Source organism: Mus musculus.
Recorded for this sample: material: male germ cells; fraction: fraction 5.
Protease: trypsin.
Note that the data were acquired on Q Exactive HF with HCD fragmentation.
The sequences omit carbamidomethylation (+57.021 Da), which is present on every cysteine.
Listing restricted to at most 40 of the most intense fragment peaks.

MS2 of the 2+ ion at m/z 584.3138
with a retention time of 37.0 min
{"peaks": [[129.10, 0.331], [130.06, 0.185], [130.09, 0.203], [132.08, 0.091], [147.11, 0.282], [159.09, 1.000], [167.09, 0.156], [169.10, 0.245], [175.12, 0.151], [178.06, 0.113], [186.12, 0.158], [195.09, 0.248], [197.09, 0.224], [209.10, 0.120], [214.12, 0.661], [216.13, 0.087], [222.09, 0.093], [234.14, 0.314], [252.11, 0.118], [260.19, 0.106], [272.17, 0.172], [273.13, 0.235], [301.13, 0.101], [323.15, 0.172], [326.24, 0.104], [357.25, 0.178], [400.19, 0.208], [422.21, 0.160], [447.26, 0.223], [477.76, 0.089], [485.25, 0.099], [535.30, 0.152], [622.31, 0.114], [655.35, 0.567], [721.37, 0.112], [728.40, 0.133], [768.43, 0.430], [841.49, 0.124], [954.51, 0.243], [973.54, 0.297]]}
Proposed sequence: VNWLAHNVSK
Match probability: 0.99
Molecular formula: C53H82N16O14; Intensity explained: 69%; Cleavages seen: 6 of 9; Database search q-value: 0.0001; Order not shown by the fragments: V1-N2, A5-H6, N7-V8
Peak labels:
129.10: y1-H2O
130.09: y1-NH3
147.11: y1
159.09: imm. W
186.12: a2
197.09: b2-NH3
209.10: int(AH)
214.12: b2
216.13: y2-H2O
234.14: y2
252.11: int(HN)
273.13: int(NW-CO)
301.13: int(NW)
323.15: int(AHN)
400.19: b3
422.21: int(AHNV)
447.26: y4
477.76: y8++
655.35: y6
721.37: b6
768.43: y7
954.51: y8